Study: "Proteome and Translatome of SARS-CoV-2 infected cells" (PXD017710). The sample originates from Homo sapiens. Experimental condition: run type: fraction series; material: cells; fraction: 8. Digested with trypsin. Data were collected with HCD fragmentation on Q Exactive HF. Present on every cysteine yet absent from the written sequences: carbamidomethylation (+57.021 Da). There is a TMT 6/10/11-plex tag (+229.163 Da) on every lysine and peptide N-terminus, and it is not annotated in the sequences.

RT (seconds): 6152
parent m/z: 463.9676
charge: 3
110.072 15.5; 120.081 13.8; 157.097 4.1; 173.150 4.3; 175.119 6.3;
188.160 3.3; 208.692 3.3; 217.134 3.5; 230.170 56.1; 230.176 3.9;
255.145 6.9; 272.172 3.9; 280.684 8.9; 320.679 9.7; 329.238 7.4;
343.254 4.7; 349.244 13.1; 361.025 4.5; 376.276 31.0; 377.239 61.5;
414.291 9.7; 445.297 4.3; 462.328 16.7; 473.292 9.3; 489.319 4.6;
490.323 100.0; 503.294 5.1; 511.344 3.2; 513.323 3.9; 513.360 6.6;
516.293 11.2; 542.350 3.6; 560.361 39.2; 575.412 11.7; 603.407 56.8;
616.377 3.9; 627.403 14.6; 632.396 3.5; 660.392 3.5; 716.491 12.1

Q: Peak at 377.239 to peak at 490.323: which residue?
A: The two peaks differ by 113.084; this matches leucine or isoleucine (L/I), residue mass 113.084.

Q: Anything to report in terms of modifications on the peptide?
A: No.

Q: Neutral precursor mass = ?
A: 1388.881 Da; that is (m/z − 1.00728) times 3.

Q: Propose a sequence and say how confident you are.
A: FLILNPSK 0.99

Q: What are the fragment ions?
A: [(120.081, "F immonium"), (230.170, "whole tag"), (272.172, "y3-NH3^2+"), (280.684, "y3^2+"), (349.244, "a1"), (376.276, "y1"), (377.239, "b1"), (445.297, "y2-H2O"), (462.328, "a2"), (490.323, "b2"), (542.350, "y3-H2O"), (560.361, "y3"), (575.412, "a3"), (603.407, "b3"), (716.491, "b4")]

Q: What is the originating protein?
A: Serine/threonine-protein kinase MARK2 (MARK2, Q7KZI7), residues 284 to 291.

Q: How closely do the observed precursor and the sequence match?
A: Calculated m/z: 463.9672; error: +0.9 ppm.

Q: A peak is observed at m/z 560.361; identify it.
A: m/z 560.361: y3, the last 3 residues (PSK), charge 1+.

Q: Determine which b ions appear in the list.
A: b1, b2, b3 and b4.